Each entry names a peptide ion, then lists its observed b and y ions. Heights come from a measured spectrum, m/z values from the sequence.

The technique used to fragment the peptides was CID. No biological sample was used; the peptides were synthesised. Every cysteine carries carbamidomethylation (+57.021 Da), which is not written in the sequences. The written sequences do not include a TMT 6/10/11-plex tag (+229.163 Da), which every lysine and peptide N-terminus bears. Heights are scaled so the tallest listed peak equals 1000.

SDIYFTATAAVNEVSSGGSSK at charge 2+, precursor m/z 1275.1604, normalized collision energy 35
```
376.2757 ... 65 [y1]
432.2292 ... 511 [b2]
463.3078 ... 76 [y2]
545.3132 ... 337 [b3]
550.3398 ... 65 [y3]
607.3613 ... 87 [y4]
664.3827 ... 239 [y5]
708.3766 ... 587 [b4]
751.4147 ... 272 [y6]
838.4468 ... 728 [y7]
847.9415 ... 22 [y16^2]
855.4450 ... 576 [b5]
937.5152 ... 413 [y8]
956.4927 ... 424 [b6]
1027.5298 ... 489 [b7]
1066.5577 ... 250 [y9]
1128.5775 ... 467 [b8]
1180.6007 ... 1000 [y10]
1199.6146 ... 391 [b9]
1279.6691 ... 141 [y11]
1350.7063 ... 750 [y12]
1369.7201 ... 413 [b11]
1421.7434 ... 500 [y13]
1483.7631 ... 120 [b12]
1522.7910 ... 543 [y14]
1593.8281 ... 359 [y15]
1612.8057 ... 207 [b13]
1694.8759 ... 402 [y16]
1711.8740 ... 196 [b14]
1798.9060 ... 65 [b15]
1841.9442 ... 207 [y17]
1885.9381 ... 22 [b16]
1942.9596 ... 22 [b17]
1999.9810 ... 22 [b18]
```

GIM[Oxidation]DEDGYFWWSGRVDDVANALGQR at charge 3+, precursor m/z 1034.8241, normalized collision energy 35
```
662.3381 ... 45 [b4]
729.4002 ... 45 [y7]
828.4686 ... 636 [y8]
906.4076 ... 227 [b6]
943.4955 ... 318 [y9]
1058.5225 ... 45 [y10]
1080.4883 ... 227 [b16^2]
1099.0323 ... 1000 [y19^2]
1138.0018 ... 455 [b17^2]
1156.5458 ... 91 [y20^2]
1157.5909 ... 91 [y11]
1221.0671 ... 318 [y21^2]
1223.0546 ... 45 [b19^2]
1278.5806 ... 45 [y22^2]
1370.7135 ... 45 [y13]
1464.6766 ... 45 [b24^2]
```

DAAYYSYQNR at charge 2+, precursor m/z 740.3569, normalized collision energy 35
```
289.1619 ... 110 [y2]
345.1971 ... 570 [b1]
415.6932 ... 40 [y6^2]
416.2343 ... 370 [b2]
417.2205 ... 80 [y3]
487.2714 ... 500 [b3]
532.7434 ... 20 [y8^2]
580.2838 ... 90 [y4]
650.3347 ... 600 [b4]
667.3158 ... 230 [y5]
813.3980 ... 530 [b5]
830.3792 ... 480 [y6]
900.4301 ... 450 [b6]
993.4424 ... 410 [y7]
1063.4934 ... 150 [b7]
1064.4796 ... 510 [y8]
1135.5167 ... 590 [y9]
1191.5520 ... 1000 [b8]
1305.5948 ... 310 [b9]
```

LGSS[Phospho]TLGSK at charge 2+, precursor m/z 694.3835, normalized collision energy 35
```
317.2103 ... 20 [y4^2]
343.2543 ... 140 [b1]
376.2757 ... 230 [y1]
400.2757 ... 60 [b2]
463.3078 ... 80 [y2]
487.3078 ... 90 [b3]
494.7493 ... 10 [y7^2]
520.3292 ... 280 [y3]
523.2601 ... 10 [y8^2]
633.4133 ... 180 [y4]
654.3062 ... 1000 [b4]
734.4610 ... 480 [y5]
755.3538 ... 10 [b5]
868.4379 ... 100 [b6]
901.4594 ... 30 [y6]
925.4594 ... 60 [b7]
988.4913 ... 10 [y7]
1012.4913 ... 80 [b8]
1045.5128 ... 90 [y8]
```

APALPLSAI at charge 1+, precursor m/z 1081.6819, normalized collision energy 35
```
301.2073 ... 20 [b1]
398.2601 ... 40 [b2]
469.2972 ... 320 [b3]
500.3079 ... 230 [y5]
582.3813 ... 1000 [b4]
613.3920 ... 50 [y6]
679.4340 ... 40 [b5]
781.4818 ... 380 [y8]
792.5181 ... 250 [b6]
879.5501 ... 300 [b7]
950.5872 ... 360 [b8]
```

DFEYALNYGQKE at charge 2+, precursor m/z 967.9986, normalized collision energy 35
```
345.1971 ... 300 [b1]
492.2656 ... 150 [b2]
505.3183 ... 250 [y2]
621.3082 ... 690 [b3]
633.3769 ... 80 [y3]
690.3984 ... 560 [y4]
722.3695 ... 20 [y10^2]
784.3715 ... 560 [b4]
795.9037 ... 20 [y11^2]
853.4617 ... 530 [y5]
855.4086 ... 1000 [b5]
894.4720 ... 500 [b11^2]
968.4927 ... 50 [b6]
1080.5887 ... 470 [y7]
1082.5356 ... 430 [b7]
1151.6259 ... 470 [y8]
1245.5989 ... 290 [b8]
1302.6204 ... 80 [b9]
1314.6891 ... 500 [y9]
1430.6790 ... 160 [b10]
1443.7317 ... 160 [y10]
1590.8002 ... 250 [y11]
```

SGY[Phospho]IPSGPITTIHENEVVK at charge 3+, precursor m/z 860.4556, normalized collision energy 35
```
317.2022 ... 30 [b1]
352.2312 ... 10 [y4^2]
374.2237 ... 20 [b2]
376.2757 ... 400 [y1]
409.2527 ... 10 [y5^2]
473.7740 ... 50 [y6^2]
475.3441 ... 230 [y2]
542.3034 ... 350 [y7^2]
574.4125 ... 210 [y3]
598.8455 ... 60 [y8^2]
617.2534 ... 130 [b3]
649.3693 ... 90 [y9^2]
699.8931 ... 100 [y10^2]
703.4551 ... 190 [y4]
730.3374 ... 470 [b4]
756.4352 ... 20 [y11^2]
804.9615 ... 190 [y12^2]
817.4981 ... 890 [y5]
827.3902 ... 1000 [b5]
833.4723 ... 310 [y13^2]
876.9883 ... 30 [y14^2]
881.9343 ... 180 [b14^2]
914.4222 ... 120 [b6]
925.5147 ... 270 [y15^2]
938.9558 ... 90 [b15^2]
946.5406 ... 410 [y6]
971.4437 ... 200 [b7]
982.0567 ... 40 [y16^2]
1003.4771 ... 170 [b16^2]
1053.0114 ... 240 [b17^2]
1068.4965 ... 30 [b8]
1083.5996 ... 660 [y7]
1102.5455 ... 300 [b18^2]
1103.5715 ... 100 [y17^2]
1132.0823 ... 50 [y18^2]
1181.5806 ... 170 [b9]
1196.6836 ... 110 [y8]
1282.6282 ... 20 [b10]
1297.7313 ... 70 [y9]
1398.7791 ... 60 [y10]
1496.7599 ... 20 [b12]
```

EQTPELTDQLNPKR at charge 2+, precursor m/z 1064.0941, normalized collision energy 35
```
359.2128 ... 95 [b1]
487.2714 ... 158 [b2]
588.3190 ... 284 [b3]
600.8485 ... 21 [y8^2]
629.4296 ... 221 [y3]
657.3906 ... 42 [y9^2]
721.9119 ... 11 [y10^2]
743.4725 ... 95 [y4]
770.4382 ... 158 [y11^2]
814.4144 ... 200 [b5]
820.9621 ... 63 [y12^2]
856.5566 ... 63 [y5]
884.9914 ... 116 [y13^2]
927.4985 ... 105 [b6]
977.0383 ... 147 [b13^2]
984.6152 ... 1000 [y6]
1028.5461 ... 105 [b7]
1099.6421 ... 137 [y7]
1143.5731 ... 968 [b8]
1200.6898 ... 116 [y8]
1271.6317 ... 74 [b9]
1313.7739 ... 189 [y9]
1384.7157 ... 95 [b10]
1442.8164 ... 21 [y10]
1498.7587 ... 232 [b11]
1539.8693 ... 610 [y11]
1595.8114 ... 11 [b12]
1640.9169 ... 116 [y12]
1768.9755 ... 63 [y13]
1953.0693 ... 95 [b13]
```

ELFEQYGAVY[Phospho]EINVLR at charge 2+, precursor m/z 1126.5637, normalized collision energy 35
```
359.2128 ... 130 [b1]
387.2714 ... 20 [y3]
472.2969 ... 170 [b2]
501.3144 ... 90 [y4]
543.2732 ... 40 [y8^2]
607.3025 ... 20 [y10^2]
614.3984 ... 110 [y5]
619.3653 ... 200 [b3]
688.8341 ... 50 [y11^2]
743.4410 ... 150 [y6]
748.4079 ... 310 [b4]
752.8634 ... 90 [y12^2]
817.3847 ... 60 [y13^2]
876.4664 ... 460 [b5]
890.9189 ... 60 [y14^2]
947.4609 ... 140 [y15^2]
986.4707 ... 290 [y7]
1039.5298 ... 530 [b6]
1085.5391 ... 490 [y8]
1096.5513 ... 1000 [b7]
1156.5762 ... 190 [y9]
1167.5884 ... 280 [b8]
1213.5977 ... 460 [y10]
1266.6567 ... 240 [b9]
1376.6610 ... 350 [y11]
1504.7196 ... 30 [y12]
1509.6864 ... 130 [b10]
1633.7622 ... 110 [y13]
1638.7290 ... 90 [b11]
1751.8131 ... 70 [b12]
1780.8306 ... 140 [y14]
1865.8560 ... 50 [b13]
1893.9147 ... 90 [y15]
1964.9244 ... 40 [b14]
```

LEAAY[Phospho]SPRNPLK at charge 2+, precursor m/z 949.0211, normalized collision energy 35
```
343.2543 ... 250 [b1]
376.2757 ... 410 [y1]
472.2969 ... 680 [b2]
477.3083 ... 20 [y6^2]
489.3598 ... 60 [y2]
520.8243 ... 20 [y7^2]
543.3340 ... 400 [b3]
586.4125 ... 1000 [y3]
599.2969 ... 130 [b8^2]
614.3711 ... 340 [b4]
642.3392 ... 50 [y8^2]
656.3184 ... 130 [b9^2]
677.8577 ... 30 [y9^2]
700.4555 ... 980 [y4]
704.8448 ... 30 [b10^2]
713.3763 ... 220 [y10^2]
761.3868 ... 150 [b11^2]
777.8976 ... 150 [y11^2]
856.5566 ... 100 [y5]
857.4008 ... 440 [b5]
953.6094 ... 350 [y6]
1040.6414 ... 550 [y7]
1041.4856 ... 200 [b7]
1197.5867 ... 640 [b8]
1283.6710 ... 300 [y8]
1311.6296 ... 690 [b9]
1354.7081 ... 270 [y9]
1408.6824 ... 30 [b10]
1425.7452 ... 470 [y10]
1521.7664 ... 270 [b11]
1554.7878 ... 100 [y11]
```

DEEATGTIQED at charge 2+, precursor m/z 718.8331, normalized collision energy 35
```
263.0874 ... 62 [y2]
345.1971 ... 31 [b1]
391.1460 ... 391 [y3]
474.2397 ... 125 [b2]
504.2300 ... 203 [y4]
603.2823 ... 234 [b3]
605.2777 ... 62 [y5]
662.2991 ... 328 [y6]
674.3195 ... 625 [b4]
763.3469 ... 391 [y7]
775.3671 ... 469 [b5]
832.3886 ... 94 [b6]
834.3840 ... 94 [y8]
933.4363 ... 422 [b7]
963.4266 ... 47 [y9]
1046.5204 ... 1000 [b8]
1174.5789 ... 391 [b9]
```

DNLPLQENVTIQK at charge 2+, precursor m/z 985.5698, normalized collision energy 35
```
345.1971 ... 210 [b1]
376.2757 ... 120 [y1]
459.2401 ... 310 [b2]
504.3343 ... 230 [y2]
572.3242 ... 490 [b3]
617.4184 ... 120 [y3]
669.3769 ... 50 [b4]
699.9113 ... 20 [y10^2]
718.4661 ... 280 [y4]
756.4534 ... 20 [y11^2]
782.4610 ... 150 [b5]
817.5345 ... 80 [y5]
910.5195 ... 160 [b6]
931.5774 ... 220 [y6]
1039.5621 ... 160 [b7]
1060.6200 ... 160 [y7]
1153.6051 ... 100 [b8]
1188.6786 ... 120 [y8]
1252.6735 ... 160 [b9]
1301.7626 ... 50 [y9]
1353.7212 ... 90 [b10]
1398.8154 ... 1000 [y10]
1466.8052 ... 110 [b11]
1511.8994 ... 80 [y11]
1594.8638 ... 110 [b12]
1625.9424 ... 230 [y12]
```

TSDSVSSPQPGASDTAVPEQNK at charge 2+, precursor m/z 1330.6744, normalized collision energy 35
```
490.3187 ... 30 [y2]
533.2769 ... 220 [b3]
618.3773 ... 80 [y3]
620.3089 ... 70 [b4]
719.3773 ... 100 [b5]
747.4199 ... 10 [y4]
806.4093 ... 110 [b6]
844.4726 ... 1000 [y5]
893.4413 ... 170 [b7]
943.5410 ... 100 [y6]
1014.5781 ... 50 [y7]
1115.6259 ... 260 [y8]
1118.5527 ... 360 [b9]
1230.6527 ... 40 [y9]
1272.6270 ... 30 [b11]
1317.6848 ... 30 [y10]
1343.6641 ... 40 [b12]
1388.7219 ... 20 [y11]
1430.6960 ... 20 [b13]
1445.7434 ... 20 [y12]
1542.7961 ... 320 [y13]
1545.7230 ... 180 [b14]
1646.7706 ... 20 [b15]
1717.8079 ... 100 [b16]
1767.9075 ... 180 [y15]
1816.8762 ... 420 [b17]
1854.9395 ... 50 [y16]
1941.9716 ... 50 [y17]
```